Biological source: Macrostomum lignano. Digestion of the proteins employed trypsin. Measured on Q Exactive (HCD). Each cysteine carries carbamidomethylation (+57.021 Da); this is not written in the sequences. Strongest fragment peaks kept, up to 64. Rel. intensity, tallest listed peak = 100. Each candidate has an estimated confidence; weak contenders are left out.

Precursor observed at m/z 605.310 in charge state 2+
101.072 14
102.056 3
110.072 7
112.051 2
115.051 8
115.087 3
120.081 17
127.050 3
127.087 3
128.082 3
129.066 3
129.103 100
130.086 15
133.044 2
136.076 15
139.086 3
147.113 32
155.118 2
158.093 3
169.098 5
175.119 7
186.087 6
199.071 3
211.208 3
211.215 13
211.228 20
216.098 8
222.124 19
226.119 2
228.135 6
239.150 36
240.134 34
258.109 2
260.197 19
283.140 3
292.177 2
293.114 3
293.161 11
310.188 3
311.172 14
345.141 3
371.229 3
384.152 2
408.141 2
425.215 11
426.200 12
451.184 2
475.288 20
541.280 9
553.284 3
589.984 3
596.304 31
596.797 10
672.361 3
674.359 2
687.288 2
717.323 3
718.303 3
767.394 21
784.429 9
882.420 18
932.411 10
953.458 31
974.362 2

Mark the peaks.
y1 = 147.113 | y2 = 260.197 | y4 = 475.288 | y6 = 767.394 | y7 = 882.420 | y8 = 953.458 | y9^2 = 541.280 | y1-H2O = 129.103 | y1-NH3 = 130.086 | y3-NH3 = 371.229 | b2-H2O = 239.150 | b2-NH3 = 240.134 | b3-H2O = 310.188 | b3-NH3 = 311.172 | b4-H2O = 425.215 | b4-NH3 = 426.200 | b6-H2O = 717.323 | b6-NH3 = 718.303 | b8-H2O = 932.411 | a1 = 101.072 | parent-H2O^2 = 596.304 | parent-NH3^2 = 596.797 | int. SQ = 216.098 | int. YE = 293.114 | int. ESQ = 345.141 | int. DYE = 408.141 | imm E = 102.056 | imm Y = 136.076

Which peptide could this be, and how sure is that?
QKADYESQIK
Assignment confidence: 0.99